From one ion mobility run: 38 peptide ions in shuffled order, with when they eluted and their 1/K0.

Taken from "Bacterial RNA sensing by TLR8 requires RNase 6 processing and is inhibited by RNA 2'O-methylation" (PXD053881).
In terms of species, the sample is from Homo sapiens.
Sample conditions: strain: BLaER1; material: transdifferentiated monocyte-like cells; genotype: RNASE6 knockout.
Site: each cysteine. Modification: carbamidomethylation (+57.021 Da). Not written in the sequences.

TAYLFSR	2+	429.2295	34.5	0.786
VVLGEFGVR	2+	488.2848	53.5	0.833
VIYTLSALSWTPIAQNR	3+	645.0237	85.7	0.923
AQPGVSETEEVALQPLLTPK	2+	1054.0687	75.1	1.271
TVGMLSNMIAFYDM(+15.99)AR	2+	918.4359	86.9	1.128
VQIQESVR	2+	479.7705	16.0	0.837
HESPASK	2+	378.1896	4.4	0.720
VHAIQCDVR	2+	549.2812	8.6	0.871
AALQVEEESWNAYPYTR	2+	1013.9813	67.1	1.187
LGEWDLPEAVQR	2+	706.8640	67.6	0.975
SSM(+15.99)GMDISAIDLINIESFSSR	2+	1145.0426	88.2	1.257
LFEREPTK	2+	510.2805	9.8	0.863
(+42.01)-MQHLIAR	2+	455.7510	25.5	0.799
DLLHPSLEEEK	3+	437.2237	44.3	0.790
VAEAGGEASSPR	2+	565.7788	6.7	0.927
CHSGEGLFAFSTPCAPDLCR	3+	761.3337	71.6	0.913
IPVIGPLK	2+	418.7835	52.9	0.755
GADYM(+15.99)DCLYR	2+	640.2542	68.8	0.917
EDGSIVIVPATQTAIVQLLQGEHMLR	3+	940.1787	91.5	1.130
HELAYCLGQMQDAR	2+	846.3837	41.7	1.066
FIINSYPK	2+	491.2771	43.9	0.855
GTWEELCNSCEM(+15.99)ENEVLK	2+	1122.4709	62.4	1.190
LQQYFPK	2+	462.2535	28.0	0.807
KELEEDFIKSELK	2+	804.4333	45.6	1.070
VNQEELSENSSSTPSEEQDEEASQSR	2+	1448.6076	26.2	1.325
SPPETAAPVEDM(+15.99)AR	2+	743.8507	19.1	0.986
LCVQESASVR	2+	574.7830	20.3	0.880
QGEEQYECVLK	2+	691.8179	33.7	0.955
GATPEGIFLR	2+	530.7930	53.1	0.865
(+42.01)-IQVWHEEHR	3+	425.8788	34.0	0.726
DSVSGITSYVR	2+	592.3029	48.4	0.895
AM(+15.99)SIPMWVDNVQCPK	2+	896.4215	67.6	1.156
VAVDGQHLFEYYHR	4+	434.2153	49.9	0.766
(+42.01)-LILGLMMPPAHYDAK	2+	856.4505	86.6	1.127
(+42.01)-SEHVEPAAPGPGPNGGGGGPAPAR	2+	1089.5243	29.9	1.167
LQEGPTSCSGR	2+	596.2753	7.8	0.877
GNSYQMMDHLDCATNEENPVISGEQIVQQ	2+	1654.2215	75.5	1.479
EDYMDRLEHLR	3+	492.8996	53.1	0.782